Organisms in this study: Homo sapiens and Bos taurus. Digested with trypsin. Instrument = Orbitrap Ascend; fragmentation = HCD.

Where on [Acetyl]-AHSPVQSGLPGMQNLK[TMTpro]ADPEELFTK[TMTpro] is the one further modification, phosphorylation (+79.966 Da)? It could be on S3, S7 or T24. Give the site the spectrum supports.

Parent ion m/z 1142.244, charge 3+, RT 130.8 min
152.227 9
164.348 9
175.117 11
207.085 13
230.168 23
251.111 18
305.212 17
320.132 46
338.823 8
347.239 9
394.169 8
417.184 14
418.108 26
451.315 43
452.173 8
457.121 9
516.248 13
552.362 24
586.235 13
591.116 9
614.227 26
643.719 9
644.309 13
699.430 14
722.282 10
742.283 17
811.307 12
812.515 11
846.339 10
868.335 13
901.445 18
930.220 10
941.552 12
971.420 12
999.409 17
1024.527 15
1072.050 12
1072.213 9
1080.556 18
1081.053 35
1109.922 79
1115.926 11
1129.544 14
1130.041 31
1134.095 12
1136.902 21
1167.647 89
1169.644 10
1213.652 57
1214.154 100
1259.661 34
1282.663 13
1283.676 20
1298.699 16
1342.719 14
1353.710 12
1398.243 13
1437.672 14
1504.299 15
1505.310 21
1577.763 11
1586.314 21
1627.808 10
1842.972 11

The modification is placed on S3, which gives [Acetyl]-AHS[Phospho]PVQSGLPGMQNLK[TMTpro]ADPEELFTK[TMTpro]. Checked against b3+ at 418.108, b5+ at 614.227 and b6+ at 742.283: S3 fits, no fit for S7. S3 accounts for b5+ at 614.227, y7+ at 1167.647 and y16++ at 1213.652, which T24 cannot do.

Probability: 99%
Marked peaks:
| m/z | ion |
|---|---|
| 1214.154 | y16++ iso1 |
| 1167.647 | y7+ |
| 1213.652 | y16++ |
| 320.132 | b3-H3PO4+ |
| 451.315 | y1+ |
| 1081.053 | b18-H3PO4++ iso1 |
| 1130.041 | b18++ iso1 |
| 614.227 | b5+ |
| 418.108 | b3+ |
| 552.362 | y2+ |
| 1283.676 | y8+ iso1 |
| 901.445 | b9-H3PO4+ |
| 1080.556 | b18-H3PO4++ |
| 251.111 | b2+ |
| 305.212 | tag ion |
| 999.409 | b9+ |
| 742.283 | b6+ |
| 1298.699 | y18++ |
| 1504.299 | y22++ |
| 1129.544 | b18++ |
| 417.184 | b4-H3PO4+ |
| 699.430 | y3+ |
| 586.235 | a5+ |
| 644.309 | b6-H3PO4+ |
| 516.248 | b5-H3PO4+ |
| 1282.663 | y8+ |
| 941.552 | y5+ |
| 971.420 | a9+ |
| 1353.710 | y9+ |
| 811.307 | b7-H2O+ |
| 812.515 | y4+ |